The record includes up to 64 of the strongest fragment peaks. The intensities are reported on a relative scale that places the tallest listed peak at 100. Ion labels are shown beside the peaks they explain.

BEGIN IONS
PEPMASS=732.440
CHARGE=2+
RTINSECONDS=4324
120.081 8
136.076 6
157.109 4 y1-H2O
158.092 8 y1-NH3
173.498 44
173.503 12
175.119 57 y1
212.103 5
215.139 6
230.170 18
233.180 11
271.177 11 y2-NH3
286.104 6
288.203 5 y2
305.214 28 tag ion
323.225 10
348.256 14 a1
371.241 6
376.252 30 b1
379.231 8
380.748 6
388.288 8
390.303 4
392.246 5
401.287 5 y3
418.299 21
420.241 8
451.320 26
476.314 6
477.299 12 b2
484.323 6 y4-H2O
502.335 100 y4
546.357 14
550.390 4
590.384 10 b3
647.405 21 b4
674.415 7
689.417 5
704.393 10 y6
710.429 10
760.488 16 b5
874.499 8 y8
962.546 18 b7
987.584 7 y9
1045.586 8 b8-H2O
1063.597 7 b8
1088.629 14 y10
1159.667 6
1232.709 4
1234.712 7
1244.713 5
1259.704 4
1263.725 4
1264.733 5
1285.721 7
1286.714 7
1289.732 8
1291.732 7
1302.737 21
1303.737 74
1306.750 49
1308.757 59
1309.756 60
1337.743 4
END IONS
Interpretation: [TMTpro]-ATLGISDTLIR
Match confidence: 0.99
Elemental formula: C58[13C]7H115N15[15N]2O20 | Share of listed intensity explained: 40% | Protein's organism: Rattus norvegicus

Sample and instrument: Sample organism: Rattus norvegicus. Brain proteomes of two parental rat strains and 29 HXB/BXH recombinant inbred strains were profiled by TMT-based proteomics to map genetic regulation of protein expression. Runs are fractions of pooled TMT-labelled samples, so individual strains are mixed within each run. Recorded for this sample: material: whole brain. Protease used: trypsin. The instrument was Orbitrap Fusion, and the fragmentation method was HCD.